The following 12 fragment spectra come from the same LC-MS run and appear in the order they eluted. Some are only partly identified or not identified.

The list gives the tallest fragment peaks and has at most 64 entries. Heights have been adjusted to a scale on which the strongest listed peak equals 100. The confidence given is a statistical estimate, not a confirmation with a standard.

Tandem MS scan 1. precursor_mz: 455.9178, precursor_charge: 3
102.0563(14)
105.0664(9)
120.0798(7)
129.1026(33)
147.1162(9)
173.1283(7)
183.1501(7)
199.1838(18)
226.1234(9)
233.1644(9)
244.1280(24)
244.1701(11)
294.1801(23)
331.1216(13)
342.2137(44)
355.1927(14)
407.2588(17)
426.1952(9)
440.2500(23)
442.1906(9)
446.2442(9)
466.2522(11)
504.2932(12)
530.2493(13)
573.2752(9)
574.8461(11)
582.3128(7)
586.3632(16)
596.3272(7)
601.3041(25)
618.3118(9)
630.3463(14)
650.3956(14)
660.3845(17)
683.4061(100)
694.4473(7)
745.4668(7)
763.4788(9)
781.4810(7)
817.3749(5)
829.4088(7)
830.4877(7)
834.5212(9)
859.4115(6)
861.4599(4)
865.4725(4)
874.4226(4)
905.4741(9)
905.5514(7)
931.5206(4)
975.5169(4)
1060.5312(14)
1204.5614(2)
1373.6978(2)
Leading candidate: TTEHLTPSALAPK
Chance of being right: 0.60
Labelled peaks:
y2	244.1701
y6	586.3632
y7	683.4061
y7 2+	342.2137
y1-H2O	129.1026
b12-H2O 2+	601.3041
internal-PSALA	440.2500
imm(E)	102.0563

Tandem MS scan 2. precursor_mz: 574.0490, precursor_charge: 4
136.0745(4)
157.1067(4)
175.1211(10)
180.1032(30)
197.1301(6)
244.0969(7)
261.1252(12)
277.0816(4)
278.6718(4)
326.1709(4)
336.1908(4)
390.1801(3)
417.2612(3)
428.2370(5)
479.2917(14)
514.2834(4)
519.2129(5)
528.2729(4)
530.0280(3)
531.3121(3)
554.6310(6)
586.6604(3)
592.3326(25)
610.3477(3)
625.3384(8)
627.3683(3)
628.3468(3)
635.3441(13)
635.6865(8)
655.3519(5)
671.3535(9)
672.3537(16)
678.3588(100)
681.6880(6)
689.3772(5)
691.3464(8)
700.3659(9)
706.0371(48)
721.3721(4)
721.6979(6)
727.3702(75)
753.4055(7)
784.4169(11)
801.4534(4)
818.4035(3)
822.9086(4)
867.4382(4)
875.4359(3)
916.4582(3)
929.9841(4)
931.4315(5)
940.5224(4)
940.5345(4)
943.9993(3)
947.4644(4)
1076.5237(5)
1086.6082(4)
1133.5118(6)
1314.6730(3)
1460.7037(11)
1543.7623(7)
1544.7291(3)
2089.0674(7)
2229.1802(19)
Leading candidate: unidentified

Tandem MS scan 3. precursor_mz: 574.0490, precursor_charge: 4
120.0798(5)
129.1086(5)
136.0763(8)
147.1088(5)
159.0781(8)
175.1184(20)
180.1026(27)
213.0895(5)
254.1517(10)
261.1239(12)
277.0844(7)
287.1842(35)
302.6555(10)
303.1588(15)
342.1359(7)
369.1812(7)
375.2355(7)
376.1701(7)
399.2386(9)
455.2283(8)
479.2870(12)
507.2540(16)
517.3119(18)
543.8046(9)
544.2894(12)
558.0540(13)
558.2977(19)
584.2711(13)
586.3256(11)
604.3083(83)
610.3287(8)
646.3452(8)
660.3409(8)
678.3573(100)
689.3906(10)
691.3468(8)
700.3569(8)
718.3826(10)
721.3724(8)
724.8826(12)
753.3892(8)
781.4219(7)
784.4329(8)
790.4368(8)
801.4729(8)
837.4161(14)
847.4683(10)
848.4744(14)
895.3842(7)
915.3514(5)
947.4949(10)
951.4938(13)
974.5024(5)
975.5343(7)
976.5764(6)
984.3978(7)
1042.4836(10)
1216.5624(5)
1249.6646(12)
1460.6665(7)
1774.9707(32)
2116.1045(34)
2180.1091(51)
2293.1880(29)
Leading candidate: unassigned

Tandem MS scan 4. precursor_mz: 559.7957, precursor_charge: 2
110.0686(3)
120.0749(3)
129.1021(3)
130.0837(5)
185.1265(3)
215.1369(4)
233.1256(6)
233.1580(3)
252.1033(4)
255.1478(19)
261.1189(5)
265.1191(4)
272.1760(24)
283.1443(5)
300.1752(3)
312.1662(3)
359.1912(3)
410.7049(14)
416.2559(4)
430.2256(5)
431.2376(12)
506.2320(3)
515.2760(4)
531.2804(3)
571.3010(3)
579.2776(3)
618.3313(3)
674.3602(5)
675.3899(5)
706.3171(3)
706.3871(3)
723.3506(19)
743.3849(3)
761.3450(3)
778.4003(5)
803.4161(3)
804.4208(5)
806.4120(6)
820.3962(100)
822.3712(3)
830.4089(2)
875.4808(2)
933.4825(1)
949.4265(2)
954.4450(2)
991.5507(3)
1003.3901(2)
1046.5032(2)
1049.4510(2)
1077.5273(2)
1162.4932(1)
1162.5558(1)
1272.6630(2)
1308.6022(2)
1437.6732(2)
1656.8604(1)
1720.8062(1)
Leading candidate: no peptide assigned

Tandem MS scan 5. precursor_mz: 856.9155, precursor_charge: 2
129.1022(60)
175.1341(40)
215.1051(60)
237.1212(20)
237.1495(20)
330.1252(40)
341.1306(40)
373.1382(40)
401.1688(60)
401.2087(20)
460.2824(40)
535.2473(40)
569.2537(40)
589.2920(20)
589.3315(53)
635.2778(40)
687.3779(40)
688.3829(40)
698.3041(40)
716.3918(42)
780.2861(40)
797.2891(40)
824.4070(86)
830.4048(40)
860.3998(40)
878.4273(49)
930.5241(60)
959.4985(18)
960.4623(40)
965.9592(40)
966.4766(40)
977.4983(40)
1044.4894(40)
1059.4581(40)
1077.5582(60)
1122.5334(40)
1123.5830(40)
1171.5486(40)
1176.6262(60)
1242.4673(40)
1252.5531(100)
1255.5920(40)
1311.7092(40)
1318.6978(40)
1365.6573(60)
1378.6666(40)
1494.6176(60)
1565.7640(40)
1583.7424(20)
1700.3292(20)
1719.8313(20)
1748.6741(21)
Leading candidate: no peptide assigned

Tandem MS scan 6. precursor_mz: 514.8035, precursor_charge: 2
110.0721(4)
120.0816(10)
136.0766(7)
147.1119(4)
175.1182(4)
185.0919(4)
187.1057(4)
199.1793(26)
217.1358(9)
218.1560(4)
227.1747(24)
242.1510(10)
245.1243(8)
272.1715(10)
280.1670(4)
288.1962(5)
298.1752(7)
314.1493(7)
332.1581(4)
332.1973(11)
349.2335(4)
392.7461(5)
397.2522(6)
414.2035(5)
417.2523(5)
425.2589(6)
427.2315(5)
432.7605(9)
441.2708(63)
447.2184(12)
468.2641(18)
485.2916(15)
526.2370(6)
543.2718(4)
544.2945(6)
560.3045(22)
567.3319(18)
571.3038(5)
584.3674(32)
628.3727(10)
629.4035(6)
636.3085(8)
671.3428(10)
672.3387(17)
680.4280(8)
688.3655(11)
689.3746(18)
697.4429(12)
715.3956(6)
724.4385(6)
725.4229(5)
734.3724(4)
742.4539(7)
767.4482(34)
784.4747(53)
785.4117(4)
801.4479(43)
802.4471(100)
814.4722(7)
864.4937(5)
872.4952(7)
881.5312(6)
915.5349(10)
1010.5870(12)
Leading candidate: not identified

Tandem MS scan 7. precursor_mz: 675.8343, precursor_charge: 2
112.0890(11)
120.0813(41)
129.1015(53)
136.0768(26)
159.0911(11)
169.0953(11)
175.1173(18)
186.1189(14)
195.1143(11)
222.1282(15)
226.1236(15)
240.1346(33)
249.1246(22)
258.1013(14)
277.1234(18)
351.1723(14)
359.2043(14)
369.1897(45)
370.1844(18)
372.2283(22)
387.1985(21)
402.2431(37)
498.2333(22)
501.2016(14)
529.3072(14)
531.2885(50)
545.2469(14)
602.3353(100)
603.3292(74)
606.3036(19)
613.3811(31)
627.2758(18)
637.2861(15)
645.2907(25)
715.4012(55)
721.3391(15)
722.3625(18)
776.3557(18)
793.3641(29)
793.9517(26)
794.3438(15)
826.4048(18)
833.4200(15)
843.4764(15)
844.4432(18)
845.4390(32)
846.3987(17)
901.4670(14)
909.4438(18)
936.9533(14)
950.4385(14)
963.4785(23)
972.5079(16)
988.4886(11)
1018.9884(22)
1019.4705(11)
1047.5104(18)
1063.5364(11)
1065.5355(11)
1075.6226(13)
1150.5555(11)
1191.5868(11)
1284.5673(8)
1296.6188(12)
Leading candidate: MRLTSC(+57.02)AEGLGR
Chance of being right: 0.80
Labelled peaks:
y1	175.1173
y4	402.2431
y5	531.2885
y6	602.3353
y9	950.4385
y10	1063.5364

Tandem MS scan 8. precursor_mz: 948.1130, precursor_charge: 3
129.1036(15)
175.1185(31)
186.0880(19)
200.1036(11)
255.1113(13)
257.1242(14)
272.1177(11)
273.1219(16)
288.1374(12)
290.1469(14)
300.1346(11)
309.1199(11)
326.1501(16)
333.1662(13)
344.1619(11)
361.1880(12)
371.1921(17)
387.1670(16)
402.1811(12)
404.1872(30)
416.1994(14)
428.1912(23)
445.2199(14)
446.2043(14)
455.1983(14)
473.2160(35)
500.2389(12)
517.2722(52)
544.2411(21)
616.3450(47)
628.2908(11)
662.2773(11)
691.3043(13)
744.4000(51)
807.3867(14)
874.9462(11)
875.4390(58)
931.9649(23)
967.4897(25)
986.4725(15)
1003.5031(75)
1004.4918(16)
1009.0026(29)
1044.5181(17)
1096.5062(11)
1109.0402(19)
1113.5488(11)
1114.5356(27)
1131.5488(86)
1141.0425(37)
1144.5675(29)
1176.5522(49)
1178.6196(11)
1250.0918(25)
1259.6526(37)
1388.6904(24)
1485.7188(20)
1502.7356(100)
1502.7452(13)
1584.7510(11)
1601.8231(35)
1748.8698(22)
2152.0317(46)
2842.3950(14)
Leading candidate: AGAGSFAEAM(+15.99)ANFVNEKQQMQVLNDR
Chance of being right: 0.99
Theoretical neutral mass: 2841.3174 Da
Labelled peaks:
y1	175.1185
y2	290.1469
y3	404.1872
y4	517.2722
y5	616.3450
y6	744.4000
y7	875.4390
y8	1003.5031
y9	1131.5488
y10	1259.6526
y11	1388.6904
y12	1502.7356
y13	1601.8231
y14	1748.8698
y14 2+	874.9462
y15 2+	931.9649
y16 2+	967.4897
y18	2152.0317
y19 2+	1141.0425
y20 2+	1176.5522
y21 2+	1250.0918
b3	200.1036
b4	257.1242
b5	344.1619
b8	691.3043
y2-NH3	273.1219
y3-NH3	387.1670
y4-NH3	500.2389
y8-NH3	986.4725
y9-H2O	1113.5488
y9-NH3	1114.5356
y12-NH3	1485.7188
y13-NH3	1584.7510
y19-CH4SO 2+	1109.0402
b5-H2O	326.1501
b6-H2O	473.2160
b7-H2O	544.2411
internal-AN	186.0880
internal-NFV	361.1880

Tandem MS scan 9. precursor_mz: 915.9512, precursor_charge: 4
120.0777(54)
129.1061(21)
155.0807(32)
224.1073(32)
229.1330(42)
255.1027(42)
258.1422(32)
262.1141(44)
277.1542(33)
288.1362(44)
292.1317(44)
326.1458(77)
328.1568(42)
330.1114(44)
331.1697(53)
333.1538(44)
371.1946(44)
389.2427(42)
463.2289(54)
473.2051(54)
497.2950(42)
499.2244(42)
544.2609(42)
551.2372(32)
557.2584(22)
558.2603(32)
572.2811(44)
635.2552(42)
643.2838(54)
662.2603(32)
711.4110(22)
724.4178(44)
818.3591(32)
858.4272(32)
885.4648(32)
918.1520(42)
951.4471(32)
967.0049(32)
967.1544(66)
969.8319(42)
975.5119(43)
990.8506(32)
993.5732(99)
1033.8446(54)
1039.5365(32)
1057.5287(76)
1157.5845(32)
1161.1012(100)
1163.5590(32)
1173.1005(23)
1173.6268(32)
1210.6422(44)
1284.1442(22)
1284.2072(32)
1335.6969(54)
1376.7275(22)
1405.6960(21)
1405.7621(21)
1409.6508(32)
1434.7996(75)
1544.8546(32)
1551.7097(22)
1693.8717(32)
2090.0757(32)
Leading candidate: AGAGSFAEAM(+15.99)ANFVNEKQQMQVLNDRLATYLEK
Chance of being right: 0.90
Theoretical neutral mass: 3659.7712 Da
Labelled peaks:
y3	389.2427
y8	993.5732
y8 2+	497.2950
y12	1434.7996
y14	1693.8717
y16 2+	975.5119
y17 2+	1039.5365
y19 2+	1161.1012
y20 2+	1210.6422
y21 2+	1284.1442
y23 2+	1376.7275
y23 3+	918.1520
y24 3+	967.1544
y25 3+	990.8506
y26 3+	1033.8446
y27 3+	1057.5287
y2-H2O	258.1422
y13-H2O	1544.8546
y16-NH3 2+	967.0049
b5-H2O	326.1458
b6-H2O	473.2051
b7-H2O	544.2609
internal-YL	277.1542
internal-GSF	292.1317
internal-ANF	333.1538

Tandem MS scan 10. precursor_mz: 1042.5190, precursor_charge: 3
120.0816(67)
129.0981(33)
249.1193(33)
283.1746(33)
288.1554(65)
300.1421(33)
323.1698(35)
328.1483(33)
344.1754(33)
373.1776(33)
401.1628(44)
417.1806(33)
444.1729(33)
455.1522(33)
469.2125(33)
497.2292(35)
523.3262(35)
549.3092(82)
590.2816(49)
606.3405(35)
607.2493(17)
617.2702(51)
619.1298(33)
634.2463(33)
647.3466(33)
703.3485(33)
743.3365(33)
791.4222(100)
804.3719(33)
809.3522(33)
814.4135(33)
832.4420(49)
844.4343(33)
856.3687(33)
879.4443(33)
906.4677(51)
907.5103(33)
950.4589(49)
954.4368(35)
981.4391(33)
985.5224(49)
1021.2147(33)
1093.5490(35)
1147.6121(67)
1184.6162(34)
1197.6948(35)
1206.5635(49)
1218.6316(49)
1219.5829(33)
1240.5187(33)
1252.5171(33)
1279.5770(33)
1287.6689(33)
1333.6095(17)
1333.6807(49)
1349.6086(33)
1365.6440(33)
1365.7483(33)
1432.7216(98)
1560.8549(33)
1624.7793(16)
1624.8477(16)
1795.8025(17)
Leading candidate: DVDAAYM(+15.99)NKVELEAKVDALQDEINFLR
Chance of being right: 0.90
Theoretical neutral mass: 3124.5387 Da
Labelled peaks:
y4	549.3092
y7	906.4677
y9	1147.6121
y10	1218.6316
y11	1333.6807
y12	1432.7216
y13	1560.8549
b4	401.1628
b12	1365.6440
imm(F)	120.0816

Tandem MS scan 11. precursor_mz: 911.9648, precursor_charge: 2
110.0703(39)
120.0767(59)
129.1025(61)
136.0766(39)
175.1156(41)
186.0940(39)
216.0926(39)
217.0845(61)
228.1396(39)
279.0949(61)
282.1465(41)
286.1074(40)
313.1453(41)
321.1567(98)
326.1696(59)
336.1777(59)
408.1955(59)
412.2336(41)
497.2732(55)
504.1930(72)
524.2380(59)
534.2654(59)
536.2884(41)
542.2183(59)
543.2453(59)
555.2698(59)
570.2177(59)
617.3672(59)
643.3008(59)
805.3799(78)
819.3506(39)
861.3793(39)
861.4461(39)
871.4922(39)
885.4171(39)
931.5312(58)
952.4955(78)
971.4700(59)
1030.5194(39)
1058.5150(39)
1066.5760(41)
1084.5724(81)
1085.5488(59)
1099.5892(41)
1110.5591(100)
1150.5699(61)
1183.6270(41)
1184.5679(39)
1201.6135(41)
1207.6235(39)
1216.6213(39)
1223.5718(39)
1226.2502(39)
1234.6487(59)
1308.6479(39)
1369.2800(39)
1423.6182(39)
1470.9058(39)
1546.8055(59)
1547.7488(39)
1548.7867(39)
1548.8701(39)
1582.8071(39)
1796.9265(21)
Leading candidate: unidentified

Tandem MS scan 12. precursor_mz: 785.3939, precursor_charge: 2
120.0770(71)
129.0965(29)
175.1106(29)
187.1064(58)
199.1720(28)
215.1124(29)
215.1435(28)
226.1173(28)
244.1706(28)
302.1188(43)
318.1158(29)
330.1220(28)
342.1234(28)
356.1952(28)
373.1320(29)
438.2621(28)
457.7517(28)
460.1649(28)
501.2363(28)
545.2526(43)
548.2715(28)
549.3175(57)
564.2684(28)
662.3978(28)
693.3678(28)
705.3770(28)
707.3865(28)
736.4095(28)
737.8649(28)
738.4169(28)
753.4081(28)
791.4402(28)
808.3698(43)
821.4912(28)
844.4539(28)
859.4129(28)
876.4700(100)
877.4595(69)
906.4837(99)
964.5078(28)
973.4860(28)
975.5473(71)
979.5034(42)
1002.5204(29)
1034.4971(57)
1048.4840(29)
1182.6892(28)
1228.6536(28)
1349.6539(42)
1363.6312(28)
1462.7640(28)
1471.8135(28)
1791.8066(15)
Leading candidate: none found

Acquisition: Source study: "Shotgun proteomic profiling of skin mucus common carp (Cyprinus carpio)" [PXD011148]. Sample origin: Cyprinus carpio. The study examines how common carp skin mucus proteins change after exposure to the ciliate parasite Ichthyophthirius multifiliis. Fish were exposed by cohabitation with naturally infected gourami, and their skin mucus was sampled at 1 and 9 days post-exposure, alongside non-exposed controls (3 fish per group). Mucus solubilized in urea/thiourea/CHAPS lysis buffer, sonicated; 1D SDS-PAGE, silver staining, in-gel trypsin digestion; nano-LC on a 25 cm PepMap C18 column, TripleTOF 5600+ with IDA library runs and SWATH quantification. Sample details: material: skin mucus; treatment: Ichthyophthirius multifiliis exposure by cohabitation; time: 1 day post-exposure; group: exposed 1 day. Proteins were proteolysed with trypsin. Spectra were acquired on TripleTOF 5600.